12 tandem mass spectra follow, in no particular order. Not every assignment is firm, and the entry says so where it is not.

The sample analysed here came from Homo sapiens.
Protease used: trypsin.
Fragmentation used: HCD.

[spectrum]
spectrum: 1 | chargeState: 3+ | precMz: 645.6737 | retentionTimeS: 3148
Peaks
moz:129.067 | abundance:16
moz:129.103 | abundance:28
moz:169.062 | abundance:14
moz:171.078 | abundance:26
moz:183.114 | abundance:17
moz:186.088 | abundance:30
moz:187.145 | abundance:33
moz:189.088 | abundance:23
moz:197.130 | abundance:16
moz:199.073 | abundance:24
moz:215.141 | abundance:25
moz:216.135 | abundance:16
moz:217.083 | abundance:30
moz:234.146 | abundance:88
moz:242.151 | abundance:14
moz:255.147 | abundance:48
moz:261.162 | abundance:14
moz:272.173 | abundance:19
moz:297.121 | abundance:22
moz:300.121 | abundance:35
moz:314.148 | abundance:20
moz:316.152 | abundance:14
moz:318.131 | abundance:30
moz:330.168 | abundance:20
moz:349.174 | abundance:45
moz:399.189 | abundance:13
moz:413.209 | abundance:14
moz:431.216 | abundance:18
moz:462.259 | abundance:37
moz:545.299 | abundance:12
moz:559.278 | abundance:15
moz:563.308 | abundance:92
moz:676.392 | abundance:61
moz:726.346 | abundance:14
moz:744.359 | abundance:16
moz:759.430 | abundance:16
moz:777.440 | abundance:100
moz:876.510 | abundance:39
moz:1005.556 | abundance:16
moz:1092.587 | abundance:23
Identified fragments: 234.146 y2 +SK | 349.174 y3 +D | 462.259 y4 +L | 563.308 y5 +T | 676.392 y6 +L | 777.440 y7 +T | 876.510 y8 +V | 1005.556 y9 +E | 1092.587 y10 +S | 189.088 b2 +TS | 318.131 b3 +Q[Deamidated] | 431.216 b4 +I | 559.278 b5 +Q | 744.359 b7 +GQ | 129.103 y1-H2O | 216.135 y2-H2O | 545.299 y5-H2O | 759.430 y7-H2O | 171.078 b2-H2O | 300.121 b3-H2O | 413.209 b4-H2O | 726.346 b7-H2O | 186.088 int. QG | 187.145 int. TL-CO | 197.130 int. TL-H2O | 199.073 int. SQ[Deamidated]-H2O | 215.141 int. TL | 217.083 int. SQ[Deamidated] | 242.151 int. IQ | 314.148 int. QGQ | 316.152 int. VSE | 330.168 int. SQ[Deamidated]I
First choice: TSQ[Deamidated]IQGQVSEVTLTLDSK
How sure: almost certain, 99%
Backbone bonds with an ion: 14 of 17

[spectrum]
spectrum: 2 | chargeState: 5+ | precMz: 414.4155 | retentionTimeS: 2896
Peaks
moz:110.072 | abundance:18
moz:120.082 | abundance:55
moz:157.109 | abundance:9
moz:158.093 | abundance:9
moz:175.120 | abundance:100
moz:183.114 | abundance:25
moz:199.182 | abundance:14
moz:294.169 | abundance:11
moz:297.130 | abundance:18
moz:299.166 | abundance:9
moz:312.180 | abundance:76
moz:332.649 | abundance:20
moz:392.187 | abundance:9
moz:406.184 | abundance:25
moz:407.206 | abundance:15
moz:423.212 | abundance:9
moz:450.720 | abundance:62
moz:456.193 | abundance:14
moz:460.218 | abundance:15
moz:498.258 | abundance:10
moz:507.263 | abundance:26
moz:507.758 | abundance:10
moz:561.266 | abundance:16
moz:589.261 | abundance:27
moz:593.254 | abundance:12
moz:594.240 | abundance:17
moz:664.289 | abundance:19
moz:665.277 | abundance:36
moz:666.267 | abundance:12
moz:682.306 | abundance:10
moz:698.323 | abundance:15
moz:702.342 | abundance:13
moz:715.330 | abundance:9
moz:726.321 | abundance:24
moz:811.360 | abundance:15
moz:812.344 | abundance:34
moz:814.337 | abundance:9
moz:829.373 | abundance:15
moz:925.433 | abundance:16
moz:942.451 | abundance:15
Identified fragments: 175.120 y1 +R | 312.180 y2 +H | 299.166 y4(2+) +RE | 407.206 y6(2+) +SE | 450.720 y7(2+) +S | 507.263 y8(2+) +L | 682.306 b6 | 829.373 b7 +F | 942.451 b8 +L | 157.109 y1-H2O | 158.093 y1-NH3 | 294.169 y2-H2O | 423.212 y3-H2O | 498.258 y8-H2O(2+) | 456.193 b4-H2O | 593.254 b5-H2O | 594.240 b5-NH3 | 297.130 b5-H2O(2+) | 664.289 b6-H2O | 665.277 b6-NH3 | 332.649 b6-H2O(2+) | 811.360 b7-H2O | 812.344 b7-NH3 | 406.184 b7-H2O(2+) | 925.433 b8-NH3 | 460.218 int. SSER | 110.072 immonium H | 120.082 immonium F
First choice: QVMDHAFLLLSSEREHR
How sure: almost certain, 99%
Backbone bonds with an ion: 9 of 16

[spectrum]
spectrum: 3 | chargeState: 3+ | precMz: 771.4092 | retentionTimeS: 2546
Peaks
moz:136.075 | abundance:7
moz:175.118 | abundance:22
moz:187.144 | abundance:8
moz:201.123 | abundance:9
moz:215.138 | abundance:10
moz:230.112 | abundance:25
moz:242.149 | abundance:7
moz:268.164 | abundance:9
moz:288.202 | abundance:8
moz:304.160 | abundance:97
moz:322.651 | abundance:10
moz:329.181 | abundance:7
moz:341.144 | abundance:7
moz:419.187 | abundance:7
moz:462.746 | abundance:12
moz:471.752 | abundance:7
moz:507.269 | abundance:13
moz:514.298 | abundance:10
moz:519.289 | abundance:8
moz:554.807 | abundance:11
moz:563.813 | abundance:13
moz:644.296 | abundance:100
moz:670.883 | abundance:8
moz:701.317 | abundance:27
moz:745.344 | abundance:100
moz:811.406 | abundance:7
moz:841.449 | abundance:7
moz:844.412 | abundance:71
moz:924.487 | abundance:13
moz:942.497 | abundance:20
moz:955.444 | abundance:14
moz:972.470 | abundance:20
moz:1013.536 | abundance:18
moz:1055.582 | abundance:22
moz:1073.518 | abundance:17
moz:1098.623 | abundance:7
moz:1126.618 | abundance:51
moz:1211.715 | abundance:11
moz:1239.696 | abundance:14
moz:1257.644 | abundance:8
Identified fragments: 175.118 y1 +R | 304.160 y2 +E | 419.187 y3 +D | 644.296 y5 +PQ | 322.651 y5(2+) | 745.344 y6 +T | 844.412 y7 +V | 972.470 y8 +Q | 1073.518 y9 +T | 1257.644 y11 +AL | 201.123 b2 +LS | 841.449 b8 | 942.497 b9 +T | 471.752 b9(2+) | 1055.582 b10 +L | 1126.618 b11 +A | 563.813 b11(2+) | 1239.696 b12 +L | 670.883 b13(2+) +T | 955.444 y8-NH3 | 924.487 b9-H2O | 462.746 b9-H2O(2+) | 519.289 b10-H2O(2+) | 554.807 b11-H2O(2+) | 1098.623 a11 | 187.144 int. TL-CO | 215.138 int. TL | 230.112 int. TQ | 242.149 int. LQ | 329.181 int. SLQ | 341.144 int. PQD
First choice: LSLQDRGATLALTQVTPQDER
How sure: almost certain, 99%
Backbone bonds with an ion: 13 of 20

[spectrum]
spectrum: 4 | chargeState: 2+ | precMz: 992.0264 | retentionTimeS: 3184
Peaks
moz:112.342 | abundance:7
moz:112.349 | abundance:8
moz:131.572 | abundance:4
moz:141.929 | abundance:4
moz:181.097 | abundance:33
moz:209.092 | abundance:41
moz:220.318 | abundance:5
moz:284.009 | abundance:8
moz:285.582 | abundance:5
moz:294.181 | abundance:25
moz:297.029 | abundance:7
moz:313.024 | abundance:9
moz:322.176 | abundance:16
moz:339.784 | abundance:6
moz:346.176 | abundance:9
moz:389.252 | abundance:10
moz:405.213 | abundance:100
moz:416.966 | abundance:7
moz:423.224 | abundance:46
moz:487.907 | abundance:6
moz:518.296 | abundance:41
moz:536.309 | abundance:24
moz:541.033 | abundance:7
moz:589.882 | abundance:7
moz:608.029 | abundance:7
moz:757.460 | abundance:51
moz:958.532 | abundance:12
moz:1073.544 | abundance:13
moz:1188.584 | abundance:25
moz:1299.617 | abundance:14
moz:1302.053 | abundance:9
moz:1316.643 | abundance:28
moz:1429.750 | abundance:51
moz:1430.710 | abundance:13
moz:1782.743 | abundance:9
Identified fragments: 389.252 y3 +TLR | 757.460 y7 | 958.532 y9 +NS | 1073.544 y10 +D | 1188.584 y11 +D | 1316.643 y12 +Q | 1299.617 y12-NH3 | 209.092 b2-H2O | 322.176 b3-H2O | 423.224 b4-H2O | 536.309 b5-H2O
First choice: [Acetyl]-SPLTILQDDNSPGTLTLR
How sure: highly likely, 90%
Backbone bonds with an ion: 6 of 17

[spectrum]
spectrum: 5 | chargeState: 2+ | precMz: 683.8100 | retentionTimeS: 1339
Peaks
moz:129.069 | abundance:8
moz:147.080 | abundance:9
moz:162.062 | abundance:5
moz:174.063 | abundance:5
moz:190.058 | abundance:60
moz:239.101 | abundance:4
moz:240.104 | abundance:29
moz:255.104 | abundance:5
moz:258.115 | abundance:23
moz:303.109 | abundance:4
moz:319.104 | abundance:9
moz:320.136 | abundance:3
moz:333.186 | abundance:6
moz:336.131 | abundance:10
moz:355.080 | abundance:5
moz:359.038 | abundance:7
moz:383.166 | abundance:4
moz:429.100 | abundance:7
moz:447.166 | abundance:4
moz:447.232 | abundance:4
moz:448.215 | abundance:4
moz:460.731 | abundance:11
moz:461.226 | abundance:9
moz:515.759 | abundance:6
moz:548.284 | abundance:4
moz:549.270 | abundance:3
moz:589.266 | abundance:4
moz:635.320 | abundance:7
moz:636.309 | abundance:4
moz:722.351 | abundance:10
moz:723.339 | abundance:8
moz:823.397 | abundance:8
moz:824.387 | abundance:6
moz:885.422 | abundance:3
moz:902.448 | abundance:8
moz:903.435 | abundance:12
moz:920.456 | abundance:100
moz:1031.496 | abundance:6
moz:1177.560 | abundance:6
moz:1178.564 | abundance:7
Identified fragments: 1177.560 y11 | 1031.496 y10-NH3 | 515.759 y10-H2O(2+) | 1178.564 y11 M+1
First choice: [Acetyl]-M[Oxidation]EKPTSSTNGEK
How sure: about even, 50%
Competing matches: M[Oxidation]EKPTSSTNGEK[Acetyl], less likely, 10%
These differ only in where the modification sits.

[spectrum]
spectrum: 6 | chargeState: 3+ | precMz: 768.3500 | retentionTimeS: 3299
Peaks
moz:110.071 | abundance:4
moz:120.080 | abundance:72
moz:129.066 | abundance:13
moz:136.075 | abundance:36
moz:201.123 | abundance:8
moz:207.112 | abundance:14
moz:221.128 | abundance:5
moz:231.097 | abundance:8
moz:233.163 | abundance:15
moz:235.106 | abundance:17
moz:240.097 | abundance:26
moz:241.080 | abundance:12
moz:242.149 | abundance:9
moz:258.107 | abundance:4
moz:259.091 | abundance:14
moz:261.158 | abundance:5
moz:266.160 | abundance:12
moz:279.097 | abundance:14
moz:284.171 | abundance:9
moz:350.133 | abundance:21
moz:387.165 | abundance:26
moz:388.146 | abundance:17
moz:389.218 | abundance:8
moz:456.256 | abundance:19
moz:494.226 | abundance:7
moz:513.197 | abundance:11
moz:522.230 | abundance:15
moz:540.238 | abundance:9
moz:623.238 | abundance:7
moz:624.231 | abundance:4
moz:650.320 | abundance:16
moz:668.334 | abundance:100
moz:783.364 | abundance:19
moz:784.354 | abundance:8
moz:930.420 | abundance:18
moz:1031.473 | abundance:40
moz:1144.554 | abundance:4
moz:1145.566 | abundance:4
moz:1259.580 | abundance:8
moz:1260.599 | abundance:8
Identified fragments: 284.171 y2 +HK | 456.256 y4 +TA | 668.334 y6 +PD | 783.364 y7 +D | 930.420 y8 +F | 1031.473 y9 +T | 1144.554 y10 +I | 1259.580 y11 +D | 258.107 b2 +EQ | 266.160 y2-H2O | 650.320 y6-H2O | 240.097 b2-H2O | 241.080 b2-NH3 | 387.165 b3-H2O | 388.146 b3-NH3 | 207.112 int. YA-CO | 233.163 int. FL-CO | 235.106 int. YA | 261.158 int. FL | 279.097 int. YD | 350.133 int. AYD | 389.218 int. QFL | 513.197 int. YAYD | 522.230 int. PDTAH | 110.071 immonium H | 120.080 immonium F | 136.075 immonium Y | 1145.566 y10 M+1
First choice: EQFLQ[Deamidated]YAYDITFDPDTAHK
How sure: highly likely, 85%
Competing matches: EQFLQYAYDITFDPDTAHK picked at isotope +1, less likely, 10%; EQ[Deamidated]FLQYAYDITFDPDTAHK, less likely, 5%
Backbone bonds with an ion: 9 of 18

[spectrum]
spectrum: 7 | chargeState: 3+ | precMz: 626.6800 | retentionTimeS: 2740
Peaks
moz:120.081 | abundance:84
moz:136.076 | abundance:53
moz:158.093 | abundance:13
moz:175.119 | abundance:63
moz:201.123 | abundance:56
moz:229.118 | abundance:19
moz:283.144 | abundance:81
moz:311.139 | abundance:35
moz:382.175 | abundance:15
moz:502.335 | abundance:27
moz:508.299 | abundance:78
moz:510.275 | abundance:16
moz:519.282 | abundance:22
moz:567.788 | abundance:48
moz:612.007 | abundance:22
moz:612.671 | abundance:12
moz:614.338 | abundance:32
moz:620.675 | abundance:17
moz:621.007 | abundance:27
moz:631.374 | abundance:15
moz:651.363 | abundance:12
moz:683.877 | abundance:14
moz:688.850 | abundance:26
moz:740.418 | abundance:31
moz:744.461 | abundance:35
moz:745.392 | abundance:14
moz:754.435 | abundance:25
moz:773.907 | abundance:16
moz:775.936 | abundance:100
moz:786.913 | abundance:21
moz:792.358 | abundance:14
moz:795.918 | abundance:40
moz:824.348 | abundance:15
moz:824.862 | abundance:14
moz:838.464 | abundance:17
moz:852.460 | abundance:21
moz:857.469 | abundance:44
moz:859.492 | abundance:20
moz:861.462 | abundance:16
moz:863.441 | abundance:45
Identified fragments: 175.119 y1 +R | 502.335 y4 +LTL | 631.374 y5 +E | 744.461 y6 +I | 859.492 y7 +D | 508.299 y8(2+) +R | 614.338 y10(2+) +PD | 311.139 b2 +FY | 382.175 b3 +A | 651.363 b5 +LR | 863.441 b7 +PD | 510.275 b8(2+) +R | 567.788 b9(2+) +D | 688.850 b11(2+) +IE | 745.392 b12(2+) +L | 795.918 b13(2+) +T | 852.460 b14(2+) +L | 158.093 y1-NH3 | 683.877 y11-NH3(2+) | 740.418 y12-NH3(2+) | 775.936 y13-NH3(2+) | 857.469 y14-NH3(2+) | 786.913 b13-H2O(2+) | 283.144 a2 | 620.675 precursor-H2O(3+) | 621.007 precursor-NH3(3+) | 201.123 int. DI-CO | 229.118 int. DI | 120.081 immonium F | 136.076 immonium Y
First choice: FYALRPDRDIELTLR
How sure: almost certain, 99%
Backbone bonds with an ion: 11 of 14

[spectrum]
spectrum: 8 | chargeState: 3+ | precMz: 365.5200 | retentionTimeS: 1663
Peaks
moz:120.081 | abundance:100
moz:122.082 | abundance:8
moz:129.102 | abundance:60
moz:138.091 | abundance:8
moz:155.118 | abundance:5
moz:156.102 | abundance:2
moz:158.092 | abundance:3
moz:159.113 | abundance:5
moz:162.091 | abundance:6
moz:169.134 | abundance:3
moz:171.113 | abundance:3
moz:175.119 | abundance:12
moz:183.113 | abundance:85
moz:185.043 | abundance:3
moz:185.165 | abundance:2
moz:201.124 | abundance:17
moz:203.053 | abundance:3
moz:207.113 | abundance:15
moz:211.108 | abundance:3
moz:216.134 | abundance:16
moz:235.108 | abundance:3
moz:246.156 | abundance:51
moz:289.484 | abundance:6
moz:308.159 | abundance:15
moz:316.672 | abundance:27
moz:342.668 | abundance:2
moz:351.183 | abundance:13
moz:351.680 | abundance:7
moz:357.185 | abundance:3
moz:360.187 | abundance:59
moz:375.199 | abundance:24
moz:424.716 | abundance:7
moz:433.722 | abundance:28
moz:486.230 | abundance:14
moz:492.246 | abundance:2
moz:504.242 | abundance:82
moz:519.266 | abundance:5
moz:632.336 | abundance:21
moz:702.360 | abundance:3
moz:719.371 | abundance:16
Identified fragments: 175.119 y1 +R | 246.156 y2 +A | 375.199 y3 +E | 504.242 y4 +E | 632.336 y5 +K | 316.672 y5(2+) | 719.371 y6 +S | 360.187 y6(2+) | 433.722 y7(2+) +F | 289.484 y7(3+) | 158.092 y1-NH3 | 357.185 y3-H2O | 486.230 y4-H2O | 308.159 y5-NH3(2+) | 351.183 y6-H2O(2+) | 424.716 y7-H2O(2+) | 211.108 b2-H2O | 351.680 b6-H2O(2+) | 201.124 a2 | 207.113 int. FS-CO | 216.134 int. SK | 235.108 int. FS | 492.246 int. FSKE | 120.081 immonium F
First choice: Q[Deamidated]VFSKEEAR
How sure: almost certain, 98%
Backbone bonds with an ion: 7 of 8

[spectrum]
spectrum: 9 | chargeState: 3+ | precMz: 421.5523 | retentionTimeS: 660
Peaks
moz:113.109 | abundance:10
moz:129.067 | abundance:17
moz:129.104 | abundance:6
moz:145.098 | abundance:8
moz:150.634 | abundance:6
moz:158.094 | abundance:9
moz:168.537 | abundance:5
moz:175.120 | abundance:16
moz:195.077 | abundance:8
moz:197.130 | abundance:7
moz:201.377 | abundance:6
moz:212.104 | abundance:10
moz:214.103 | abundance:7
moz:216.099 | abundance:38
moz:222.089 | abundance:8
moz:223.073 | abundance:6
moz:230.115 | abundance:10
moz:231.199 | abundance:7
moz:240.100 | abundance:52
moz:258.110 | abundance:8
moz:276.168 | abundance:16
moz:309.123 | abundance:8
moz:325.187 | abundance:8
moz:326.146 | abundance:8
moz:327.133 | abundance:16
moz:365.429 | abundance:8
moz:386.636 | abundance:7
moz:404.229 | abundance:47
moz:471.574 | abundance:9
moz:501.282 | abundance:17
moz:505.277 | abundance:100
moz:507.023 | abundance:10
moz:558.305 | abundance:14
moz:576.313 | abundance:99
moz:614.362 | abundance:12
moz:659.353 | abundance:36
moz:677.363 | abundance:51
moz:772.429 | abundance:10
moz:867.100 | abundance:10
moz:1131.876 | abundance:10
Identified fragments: 175.120 y1 +R | 276.168 y2 +T | 404.229 y3 +Q | 505.277 y4 +T | 576.313 y5 +A | 677.363 y6 +T | 258.110 b2 +EQ | 158.094 y1-NH3 | 558.305 y5-H2O | 659.353 y6-H2O | 772.429 y7-H2O | 240.100 b2-H2O | 327.133 b3-H2O | 230.115 a2 | 216.099 int. QS
First choice: EQSQLTATQTR
How sure: almost certain, 99%
Backbone bonds with an ion: 7 of 10

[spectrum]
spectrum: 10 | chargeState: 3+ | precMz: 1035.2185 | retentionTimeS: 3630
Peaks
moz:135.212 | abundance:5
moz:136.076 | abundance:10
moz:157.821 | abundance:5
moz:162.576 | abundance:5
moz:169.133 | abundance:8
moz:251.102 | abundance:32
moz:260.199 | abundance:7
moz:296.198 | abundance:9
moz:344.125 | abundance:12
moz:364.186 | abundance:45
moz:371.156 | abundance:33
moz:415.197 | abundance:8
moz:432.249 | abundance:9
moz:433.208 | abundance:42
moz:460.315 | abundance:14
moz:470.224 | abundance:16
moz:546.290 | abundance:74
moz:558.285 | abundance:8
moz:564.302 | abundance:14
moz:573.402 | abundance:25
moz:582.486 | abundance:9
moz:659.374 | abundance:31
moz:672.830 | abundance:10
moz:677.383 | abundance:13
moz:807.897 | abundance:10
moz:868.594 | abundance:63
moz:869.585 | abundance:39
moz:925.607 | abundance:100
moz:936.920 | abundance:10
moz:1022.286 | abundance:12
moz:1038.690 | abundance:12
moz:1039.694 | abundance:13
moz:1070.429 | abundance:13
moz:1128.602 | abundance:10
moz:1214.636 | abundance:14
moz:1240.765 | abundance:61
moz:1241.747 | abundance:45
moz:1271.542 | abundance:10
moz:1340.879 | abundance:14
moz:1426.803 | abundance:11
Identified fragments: 260.199 y2 +LK | 460.315 y4 +SL | 573.402 y5 +L | 868.594 y8 +PVV | 925.607 y9 +G | 1038.690 y10 +L | 1240.765 y12 +SD | 251.102 b2 +SY | 364.186 b3 +L | 564.302 b5 +LS | 677.383 b6 +L | 546.290 b5-H2O | 659.374 b6-H2O | 1128.602 b11-H2O | 296.198 int. PVV | 344.125 int. PMD | 371.156 int. PTGD | 470.224 int. PTGDV | 136.076 immonium Y | 1039.694 y10 M+1
First choice: SYLLSLPTGDVPMDGMSVSDLGPVVLSLLK
How sure: highly likely, 90%
Backbone bonds with an ion: 11 of 29

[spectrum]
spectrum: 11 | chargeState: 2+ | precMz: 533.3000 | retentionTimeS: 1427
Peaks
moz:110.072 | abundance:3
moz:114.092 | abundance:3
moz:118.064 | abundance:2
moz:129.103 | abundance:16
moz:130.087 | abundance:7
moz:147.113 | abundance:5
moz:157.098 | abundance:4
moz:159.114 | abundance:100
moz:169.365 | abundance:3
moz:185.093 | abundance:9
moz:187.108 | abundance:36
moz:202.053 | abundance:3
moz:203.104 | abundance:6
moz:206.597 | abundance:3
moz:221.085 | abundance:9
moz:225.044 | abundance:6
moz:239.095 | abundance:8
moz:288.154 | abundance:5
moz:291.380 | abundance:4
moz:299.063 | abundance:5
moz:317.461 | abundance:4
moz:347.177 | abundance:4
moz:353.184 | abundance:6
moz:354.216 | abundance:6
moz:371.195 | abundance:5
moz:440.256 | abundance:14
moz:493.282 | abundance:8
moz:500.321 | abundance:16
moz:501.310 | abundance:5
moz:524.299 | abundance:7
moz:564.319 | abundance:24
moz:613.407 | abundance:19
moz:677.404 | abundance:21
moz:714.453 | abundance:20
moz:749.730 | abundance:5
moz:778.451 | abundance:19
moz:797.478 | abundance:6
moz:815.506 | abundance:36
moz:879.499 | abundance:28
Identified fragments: 147.113 y1 +K | 493.282 y4 +M[Oxidation]KA | 564.319 y5 +A | 677.404 y6 +L | 778.451 y7 +T | 879.499 y8 +T | 440.256 y8(2+) | 187.108 b2 +SV | 288.154 b3 +T | 129.103 y1-H2O | 130.087 y1-NH3 | 500.321 y5-CH4SO | 613.407 y6-CH4SO | 714.453 y7-CH4SO | 815.506 y8-CH4SO | 371.195 b4-H2O | 159.114 a2 | 524.299 precursor-H2O(2+) | 185.093 int. TT-H2O | 203.104 int. TT | 347.177 int. AM[Oxidation]K
First choice: SVTTLAM[Oxidation]KAK
How sure: highly likely, 90%
Backbone bonds with an ion: 6 of 9

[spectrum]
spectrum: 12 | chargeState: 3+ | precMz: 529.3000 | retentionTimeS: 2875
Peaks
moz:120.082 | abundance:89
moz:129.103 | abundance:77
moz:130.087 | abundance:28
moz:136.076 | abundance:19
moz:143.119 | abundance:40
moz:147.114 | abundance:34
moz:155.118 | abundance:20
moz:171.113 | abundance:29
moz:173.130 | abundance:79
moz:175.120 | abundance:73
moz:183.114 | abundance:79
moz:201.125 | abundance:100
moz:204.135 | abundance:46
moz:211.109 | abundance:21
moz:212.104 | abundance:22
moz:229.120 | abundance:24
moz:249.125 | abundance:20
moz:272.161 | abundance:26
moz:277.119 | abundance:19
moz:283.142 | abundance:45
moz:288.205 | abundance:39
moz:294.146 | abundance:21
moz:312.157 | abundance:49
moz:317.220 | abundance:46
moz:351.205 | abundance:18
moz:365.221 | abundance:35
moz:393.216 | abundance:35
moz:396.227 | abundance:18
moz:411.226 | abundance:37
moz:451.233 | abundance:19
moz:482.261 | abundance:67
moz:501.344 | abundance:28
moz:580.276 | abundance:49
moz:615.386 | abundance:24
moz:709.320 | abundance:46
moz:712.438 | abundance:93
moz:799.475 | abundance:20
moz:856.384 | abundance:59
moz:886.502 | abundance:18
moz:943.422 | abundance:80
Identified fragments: 147.114 y1 +K | 204.135 y2 +G | 317.220 y3 +L | 501.344 y5 +AI | 615.386 y6 +N | 712.438 y7 +P | 799.475 y8 +S | 886.502 y9 +S | 229.120 b2 +EV | 129.103 y1-H2O | 130.087 y1-NH3 | 211.109 b2-H2O | 312.157 b3-H2O | 411.226 b4-H2O | 482.261 b5-H2O | 201.125 a2 | 272.161 int. TVA | 283.142 int. PNA | 396.227 int. PNAI
First choice: EVTVAVTSSPNAILGK
How sure: almost certain, 99%
Backbone bonds with an ion: 9 of 15